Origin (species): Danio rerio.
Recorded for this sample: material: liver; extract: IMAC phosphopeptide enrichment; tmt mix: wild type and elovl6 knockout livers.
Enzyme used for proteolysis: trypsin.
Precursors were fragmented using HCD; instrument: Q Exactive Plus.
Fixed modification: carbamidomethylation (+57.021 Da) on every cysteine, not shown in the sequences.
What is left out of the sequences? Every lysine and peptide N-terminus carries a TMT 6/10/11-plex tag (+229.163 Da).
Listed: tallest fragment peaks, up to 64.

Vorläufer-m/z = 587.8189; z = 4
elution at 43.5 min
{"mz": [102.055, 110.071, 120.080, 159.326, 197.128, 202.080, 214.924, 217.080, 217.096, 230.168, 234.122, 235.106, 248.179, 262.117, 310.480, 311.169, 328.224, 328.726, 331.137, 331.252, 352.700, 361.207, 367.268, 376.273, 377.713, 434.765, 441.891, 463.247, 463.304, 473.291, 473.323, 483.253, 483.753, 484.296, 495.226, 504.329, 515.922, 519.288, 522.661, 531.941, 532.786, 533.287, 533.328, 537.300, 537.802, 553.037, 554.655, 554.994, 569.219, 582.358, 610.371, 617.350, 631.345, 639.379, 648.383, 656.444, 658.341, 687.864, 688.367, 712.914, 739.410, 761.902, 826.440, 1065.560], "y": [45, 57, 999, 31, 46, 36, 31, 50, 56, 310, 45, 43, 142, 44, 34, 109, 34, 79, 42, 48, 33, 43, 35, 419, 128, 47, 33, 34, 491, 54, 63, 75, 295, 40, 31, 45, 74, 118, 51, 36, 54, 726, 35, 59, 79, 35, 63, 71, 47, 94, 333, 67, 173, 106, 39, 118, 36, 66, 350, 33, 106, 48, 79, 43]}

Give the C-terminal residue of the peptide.
K = lysine.

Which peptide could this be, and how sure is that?
* KS[Phospho]PDVPVNFSEFSK 99%

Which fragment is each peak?
102.055 Imm-E, 120.080 Imm-F, 197.128 int(VP), 217.080 int(SE), 217.096 int(FS-H2O), 230.168 whole tag, 234.122 int(NF-CO), 235.106 int(FS), 262.117 int(NF), 311.169 int(PVN), 328.726 b2-H3PO4 2+, 361.207 y4-H2O 2+, 376.273 y1, 377.713 b2 2+, 434.765 b4-H3PO4 2+, 463.304 y2, 483.753 b4 2+, 484.296 b5-H3PO4 2+, 533.287 b5 2+, 582.358 b7-H3PO4 2+, 610.371 y3, 631.345 b7 2+, 639.379 b8-H3PO4 2+, 656.444 b2-H3PO4, 688.367 b8 2+, 712.914 b9-H3PO4 2+, 739.410 y4, 761.902 b9 2+, 826.440 y5, 1065.560 b5

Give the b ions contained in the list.
b2, b4, b5, b7, b8 and b9.

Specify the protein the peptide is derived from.
High mobility group protein B2 (hmgb2b, Q66IB6), residues 30 to 43.

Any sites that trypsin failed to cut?
1 (after K1).